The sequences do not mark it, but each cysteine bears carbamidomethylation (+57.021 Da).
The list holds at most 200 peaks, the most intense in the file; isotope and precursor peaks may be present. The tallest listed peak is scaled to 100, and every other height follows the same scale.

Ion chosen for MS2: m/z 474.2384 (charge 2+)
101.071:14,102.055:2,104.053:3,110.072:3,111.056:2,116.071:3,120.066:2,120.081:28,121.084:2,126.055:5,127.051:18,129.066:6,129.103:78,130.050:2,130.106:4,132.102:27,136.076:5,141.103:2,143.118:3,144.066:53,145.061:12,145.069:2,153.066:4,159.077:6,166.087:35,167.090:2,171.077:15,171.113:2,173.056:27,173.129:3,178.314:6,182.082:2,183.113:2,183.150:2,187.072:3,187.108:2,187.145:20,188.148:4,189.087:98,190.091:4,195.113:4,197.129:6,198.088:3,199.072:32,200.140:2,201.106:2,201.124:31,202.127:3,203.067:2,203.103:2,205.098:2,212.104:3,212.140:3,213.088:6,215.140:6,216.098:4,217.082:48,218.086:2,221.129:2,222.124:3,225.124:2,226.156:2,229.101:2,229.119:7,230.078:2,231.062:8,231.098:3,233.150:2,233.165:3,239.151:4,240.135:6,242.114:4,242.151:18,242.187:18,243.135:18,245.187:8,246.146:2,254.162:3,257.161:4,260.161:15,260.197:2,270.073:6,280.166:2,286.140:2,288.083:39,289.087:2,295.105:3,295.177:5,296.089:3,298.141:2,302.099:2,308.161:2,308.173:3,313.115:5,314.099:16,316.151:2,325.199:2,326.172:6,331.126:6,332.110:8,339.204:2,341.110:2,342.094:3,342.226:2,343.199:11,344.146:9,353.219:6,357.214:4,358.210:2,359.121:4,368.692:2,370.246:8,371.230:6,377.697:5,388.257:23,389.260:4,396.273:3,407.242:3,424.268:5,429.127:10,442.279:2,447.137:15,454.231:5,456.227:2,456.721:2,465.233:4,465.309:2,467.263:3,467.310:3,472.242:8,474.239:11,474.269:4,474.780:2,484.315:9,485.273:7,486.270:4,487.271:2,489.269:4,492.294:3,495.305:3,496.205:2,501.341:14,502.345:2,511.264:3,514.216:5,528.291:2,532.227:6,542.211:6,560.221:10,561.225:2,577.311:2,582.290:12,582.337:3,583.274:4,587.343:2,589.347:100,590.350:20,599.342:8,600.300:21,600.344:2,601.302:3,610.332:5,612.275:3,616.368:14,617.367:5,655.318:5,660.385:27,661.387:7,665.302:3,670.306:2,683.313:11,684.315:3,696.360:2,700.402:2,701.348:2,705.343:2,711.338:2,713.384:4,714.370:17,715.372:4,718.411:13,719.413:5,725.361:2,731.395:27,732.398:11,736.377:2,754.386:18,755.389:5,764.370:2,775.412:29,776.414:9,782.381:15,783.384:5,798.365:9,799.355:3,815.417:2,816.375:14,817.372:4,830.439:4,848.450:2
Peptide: DTDDLKQL, 99%
Modified residues: none
Formula: C39H66N10O17
Calculated mass: 946.4607 Da
Error: +1.6 ppm
Matched intensity: 35%
Bonds covered: 6 of 7
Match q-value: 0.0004
Source protein: Complement C3 (C3, P01024)
Protein's organism: Homo sapiens
Measured neutral mass: 946.462 Da
Cleavage: one end was not made by the enzyme
Stretches of unproven order: D1-T2
Peak annotations:
imm Q	101.071
y1	132.102
a2	189.087
a2 M+1	190.091
b2-H2O	199.072
b2	217.082
b2 M+1	218.086
y2-H2O	242.151
y2-NH3	243.135
y2	260.161
b3-H2O	314.099
b3	332.110
int DDL	344.146
int DLK	357.214
y3-H2O	370.246
y3-NH3	371.230
y3	388.257
y3 M+1	389.260
b4-H2O	429.127
b4	447.137
prec-H2O 2+	465.233
int DDLK	472.242
prec 2+	474.239
y4-NH3	484.315
int DLKQ	485.273
y4	501.341
y4 M+1	502.345
a5	532.227
b5-H2O	542.211
b5	560.221
b5 M+1	561.225
y5-NH3	599.342
y5-NH3 M+1	600.344
y5	616.368
y5 M+1	617.367
b6-H2O	670.306
y6-H2O	713.384
y6-NH3	714.370
y6-NH3 M+1	715.372
y6	731.395
y6 M+1	732.398
b7-H2O	798.365
b7-NH3	799.355
y7-NH3	815.417
b7	816.375
b7 M+1	817.372

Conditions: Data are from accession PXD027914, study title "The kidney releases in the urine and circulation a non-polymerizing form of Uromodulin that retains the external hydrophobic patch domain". The material is from Homo sapiens. Sample details: method: Orbitrap Fusion Lumos, chymotrypsin digest, EThcD. Enzymatic digestion was performed using chymotrypsin. Precursor fragmentation: HCD.